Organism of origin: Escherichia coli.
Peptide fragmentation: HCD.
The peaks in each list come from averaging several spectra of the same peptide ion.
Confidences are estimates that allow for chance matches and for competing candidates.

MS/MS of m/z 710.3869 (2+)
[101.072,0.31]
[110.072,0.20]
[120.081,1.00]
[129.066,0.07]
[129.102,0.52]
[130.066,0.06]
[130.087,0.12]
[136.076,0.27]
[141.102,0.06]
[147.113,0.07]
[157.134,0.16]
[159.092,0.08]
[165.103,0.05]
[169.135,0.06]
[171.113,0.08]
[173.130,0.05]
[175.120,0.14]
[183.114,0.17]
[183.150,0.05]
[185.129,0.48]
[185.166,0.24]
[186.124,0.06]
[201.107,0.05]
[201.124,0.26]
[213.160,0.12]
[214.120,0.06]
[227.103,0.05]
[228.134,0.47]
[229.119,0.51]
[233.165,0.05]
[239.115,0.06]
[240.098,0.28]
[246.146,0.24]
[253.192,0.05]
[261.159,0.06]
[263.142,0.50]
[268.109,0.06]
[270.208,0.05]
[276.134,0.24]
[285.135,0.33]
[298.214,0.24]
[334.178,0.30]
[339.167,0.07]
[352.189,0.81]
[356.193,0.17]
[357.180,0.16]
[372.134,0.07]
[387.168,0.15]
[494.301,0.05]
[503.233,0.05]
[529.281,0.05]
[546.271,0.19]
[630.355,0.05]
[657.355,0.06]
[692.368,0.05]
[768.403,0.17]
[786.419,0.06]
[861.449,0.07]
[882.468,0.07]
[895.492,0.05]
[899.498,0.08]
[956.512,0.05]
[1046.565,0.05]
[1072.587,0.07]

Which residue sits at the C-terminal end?
Valine (V)

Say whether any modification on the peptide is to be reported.
No, there is none to report.

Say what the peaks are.
m/z 120.08: immonium F
m/z 229.12: y2-NH3
m/z 185.13: b2
m/z 228.13: y2-H2O
m/z 101.07: immonium Q
m/z 246.15: y2
m/z 298.21: b3
m/z 356.19: y3-H2O
m/z 768.40: b8-H2O
m/z 357.18: y3-NH3
m/z 157.13: a2
m/z 899.50: b9
m/z 882.47: b9-NH3
m/z 786.42: b8
m/z 1046.57: b10
m/z 494.30: b5-NH3

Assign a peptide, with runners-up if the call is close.
IAIVNMGSLFQQV (confident)

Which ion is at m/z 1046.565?
That's b10 at m/z 1046.565, in other words the first 10 residues (IAIVNMGSLF), charge 1+.

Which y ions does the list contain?
y2.

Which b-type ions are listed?
b2, b3, b8, b9 and b10.

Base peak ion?
The peak at m/z 120.081 comes from immonium F, that is, the immonium ion of phenylalanine.